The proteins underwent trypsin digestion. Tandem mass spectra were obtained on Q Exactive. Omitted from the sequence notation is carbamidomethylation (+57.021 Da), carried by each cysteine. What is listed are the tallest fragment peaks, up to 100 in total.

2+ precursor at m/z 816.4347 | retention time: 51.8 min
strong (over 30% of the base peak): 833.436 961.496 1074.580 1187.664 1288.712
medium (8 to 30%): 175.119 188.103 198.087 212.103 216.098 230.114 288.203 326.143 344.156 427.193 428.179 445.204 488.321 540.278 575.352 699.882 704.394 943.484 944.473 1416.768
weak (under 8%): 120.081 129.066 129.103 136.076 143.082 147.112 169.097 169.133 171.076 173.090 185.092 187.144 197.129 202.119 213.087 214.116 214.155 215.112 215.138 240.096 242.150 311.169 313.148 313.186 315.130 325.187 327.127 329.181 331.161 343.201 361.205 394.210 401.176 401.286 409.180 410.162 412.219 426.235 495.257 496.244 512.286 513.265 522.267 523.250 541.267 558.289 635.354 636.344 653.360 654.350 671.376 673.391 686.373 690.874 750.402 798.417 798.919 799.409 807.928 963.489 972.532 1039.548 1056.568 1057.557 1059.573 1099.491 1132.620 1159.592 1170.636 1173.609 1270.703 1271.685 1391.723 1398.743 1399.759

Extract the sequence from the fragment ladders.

A neutral mass of 1630.855 Da follows from the precursor at m/z 816.4347 with charge 2+.

y series from the C-terminal end, starting value H2O + H+ (19.018):
y1 175.119: +156.101 = R
y2 288.203: +113.084 = L/I
y3 401.286: +113.083 = L/I
y4 488.321: +87.035 = S
y5 575.352: +87.031 = S
y6 704.394: +129.042 = E
y7 833.436: +129.042 = E
y8 961.496: +128.060 = Q
y9 1074.580: +113.084 = L/I
y10 1187.664: +113.084 = L/I
y11 1288.712: +101.048 = T
y12 1416.768: +128.056 = Q
MH+ exceeds the last y ion by 215.09, corresponding to a mass that would fit N + T, or Q + S

Series: b; read from: N-terminus; start: a proton (1.007):
b2 216.098: +215.091 = a mass that would fit N + T, or Q + S
b3 344.156: +128.058 = Q
b4 445.204: +101.048 = T
b5 558.289: +113.085 = L/I
b6 671.376: +113.087 = L/I

Together the steps give (215.091 Da)QTLLQEESSLLR, with each open stretch written as its mass. L = Leu or Ile.

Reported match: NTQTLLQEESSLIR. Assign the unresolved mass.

The gap of 215.091 is NT, calculated 215.091.
Calculated mass 1630.853 Da; observed 1630.855 Da.

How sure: confident
Labelled peaks: 175.119 [y(1)], 288.203 [y(2)], 401.286 [y(3)], 488.321 [y(4)], 575.352 [y(5)], 704.394 [y(6)], 833.436 [y(7)], 961.496 [y(8)], 1074.580 [y(9)], 1187.664 [y(10)], 1288.712 [y(11)], 1416.768 [y(12)], 216.098 [b(2)], 344.156 [b(3)], 445.204 [b(4)], 558.289 [b(5)], 671.376 [b(6)], 943.484 [y(8)-H2O], 944.473 [y(8)-NH3], 1056.568 [y(9)-H2O], 1057.557 [y(9)-NH3], 1170.636 [y(10)-NH3], 1270.703 [y(11)-H2O], 1271.685 [y(11)-NH3], 636.344 [y(11)-NH3²⁺], 699.882 [y(12)-H2O²⁺], 750.402 [y(13)-H2O²⁺], 198.087 [b(2)-H2O], 326.143 [b(3)-H2O], 327.127 [b(3)-NH3], 427.193 [b(4)-H2O], 428.179 [b(4)-NH3], 540.278 [b(5)-H2O], 541.267 [b(5)-NH3], 653.360 [b(6)-H2O], 654.350 [b(6)-NH3], 188.103 [a(2)], 807.928 [p-NH3²⁺], 187.144 [int. TL-CO], 197.129 [int. TL-H2O], 202.119 [int. TQ-CO], 212.103 [int. TQ-H2O], 214.155 [int. LQ-CO], 215.138 [int. TL], 230.114 [int. TQ], 242.150 [int. LQ], 313.148 [int. TQT-H2O], 331.161 [int. TQT]